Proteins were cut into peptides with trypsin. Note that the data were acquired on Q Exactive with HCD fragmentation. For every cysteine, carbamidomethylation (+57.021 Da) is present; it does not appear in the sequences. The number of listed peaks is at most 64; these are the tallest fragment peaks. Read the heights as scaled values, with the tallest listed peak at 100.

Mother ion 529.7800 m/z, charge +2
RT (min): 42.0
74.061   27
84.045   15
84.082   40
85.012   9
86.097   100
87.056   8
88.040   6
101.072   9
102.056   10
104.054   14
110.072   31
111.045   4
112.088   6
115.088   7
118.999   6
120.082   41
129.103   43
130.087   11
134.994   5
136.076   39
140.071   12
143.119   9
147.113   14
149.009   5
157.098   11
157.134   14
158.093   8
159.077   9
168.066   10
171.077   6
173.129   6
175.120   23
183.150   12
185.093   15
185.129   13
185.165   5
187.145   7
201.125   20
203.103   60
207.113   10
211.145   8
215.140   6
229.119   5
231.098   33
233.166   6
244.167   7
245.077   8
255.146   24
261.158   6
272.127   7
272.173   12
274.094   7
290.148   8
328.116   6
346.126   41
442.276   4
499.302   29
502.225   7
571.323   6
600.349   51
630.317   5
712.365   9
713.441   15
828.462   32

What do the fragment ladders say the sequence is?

The precursor has m/z 529.7800 and charge 2+, which gives a neutral mass of 1057.545 Da.

Reading the y ions from the C-terminus, with water plus a proton (19.018) as the start:
y1 175.120: +156.102 = R
y2 272.173: +97.053 = P
y4 442.276: +170.103 = a gap, perhaps A + V, or G + L/I
y5 499.302: +57.026 = G
y6 600.349: +101.047 = T
y7 713.441: +113.092 = L/I
y8 828.462: +115.021 = D
Last y ion to whole peptide (MH+): 230.09 = a gap, perhaps E + T, or M + V

b ions read from the N-terminal end; the starting point is a proton (1.007):
b2 231.098: +230.091 = a gap, perhaps E + T, or M + V
b3 346.126: +115.028 = D

What the steps support is [gap 230.091]DLTG[gap 170.103]PR; they leave the rest open. L stands for leucine or isoleucine, which have the same mass.

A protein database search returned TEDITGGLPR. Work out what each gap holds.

230.091 Da is TE, whose residues add up to 230.090.
170.103 Da is GL, whose residues add up to 170.106.
The whole peptide comes to 1057.540 Da, against 1057.545 measured.

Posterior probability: 99%
Labelled peaks: 74.06 a1, 84.05 E-H2O immonium, 86.10 L/I immonium, 88.04 D immonium, 102.06 E immonium, 112.09 R-NH3 immonium, 158.09 y1-NH3, 159.08 int. TG, 175.12 y1, 183.15 int. LP-CO, 187.15 int. IT-CO, 201.13 int. DI-CO, 203.10 a2, 211.15 int. LP, 215.14 int. IT, 229.12 int. DI, 231.10 b2, 245.08 int. ED, 255.15 y2-NH3, 272.17 y2, 328.12 b3-H2O, 346.13 b3, 442.28 y4, 499.30 y5, 600.35 y6, 713.44 y7, 828.46 y8